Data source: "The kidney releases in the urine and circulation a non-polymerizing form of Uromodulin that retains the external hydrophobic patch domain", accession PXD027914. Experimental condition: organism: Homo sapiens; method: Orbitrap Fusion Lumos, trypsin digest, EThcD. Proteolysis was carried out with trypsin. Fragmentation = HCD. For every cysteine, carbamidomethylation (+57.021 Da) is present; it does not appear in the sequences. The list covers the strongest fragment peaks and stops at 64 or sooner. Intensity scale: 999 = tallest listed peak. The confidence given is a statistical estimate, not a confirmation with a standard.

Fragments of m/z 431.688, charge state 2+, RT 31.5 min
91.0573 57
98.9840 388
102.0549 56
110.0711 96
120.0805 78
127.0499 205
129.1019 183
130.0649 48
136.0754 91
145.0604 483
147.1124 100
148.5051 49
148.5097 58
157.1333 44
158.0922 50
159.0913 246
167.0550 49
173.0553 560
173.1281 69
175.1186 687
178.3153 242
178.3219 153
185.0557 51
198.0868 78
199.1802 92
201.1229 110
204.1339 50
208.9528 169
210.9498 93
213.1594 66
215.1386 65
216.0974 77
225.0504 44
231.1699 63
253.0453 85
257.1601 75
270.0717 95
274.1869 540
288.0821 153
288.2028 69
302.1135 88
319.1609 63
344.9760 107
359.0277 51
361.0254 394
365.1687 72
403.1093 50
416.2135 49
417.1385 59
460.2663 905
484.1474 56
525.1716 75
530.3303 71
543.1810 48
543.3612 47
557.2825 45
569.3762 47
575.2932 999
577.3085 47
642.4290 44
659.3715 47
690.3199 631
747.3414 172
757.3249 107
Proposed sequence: DGDDWVR
Certainty: very high
Other possibilities: none in contention
Backbone bonds with an ion: 6 of 6 | Measured neutral mass: 861.361 Da
Interpreted peaks:
91.0573 57 unassigned
98.9840 388 unassigned
102.0549 56 unassigned
110.0711 96 unassigned
120.0805 78 unassigned
127.0499 205 unassigned
129.1019 183 unassigned
130.0649 48 unassigned
136.0754 91 unassigned
145.0604 483 a2
147.1124 100 unassigned
148.5051 49 unassigned
148.5097 58 unassigned
157.1333 44 unassigned
158.0922 50 y1-NH3
159.0913 246 imm. W
167.0550 49 unassigned
173.0553 560 b2
173.1281 69 unassigned
175.1186 687 y1
178.3153 242 unassigned
178.3219 153 unassigned
185.0557 51 unassigned
198.0868 78 unassigned
199.1802 92 unassigned
201.1229 110 unassigned
204.1339 50 unassigned
208.9528 169 unassigned
210.9498 93 unassigned
213.1594 66 unassigned
215.1386 65 unassigned
216.0974 77 unassigned
225.0504 44 unassigned
231.1699 63 unassigned
253.0453 85 unassigned
257.1601 75 y2-NH3
270.0717 95 b3-H2O
274.1869 540 y2
288.0821 153 b3
288.2028 69 unassigned
302.1135 88 int(DW)
319.1609 63 unassigned
344.9760 107 unassigned
359.0277 51 unassigned
361.0254 394 unassigned
365.1687 72 y6-H2O²⁺
403.1093 50 b4
416.2135 49 unassigned
417.1385 59 int(DDW)
460.2663 905 y3
484.1474 56 unassigned
525.1716 75 unassigned
530.3303 71 unassigned
543.1810 48 unassigned
543.3612 47 unassigned
557.2825 45 y4-H2O
569.3762 47 unassigned
575.2932 999 y4
577.3085 47 unassigned
642.4290 44 unassigned
659.3715 47 unassigned
690.3199 631 y5
747.3414 172 y6
757.3249 107 unassigned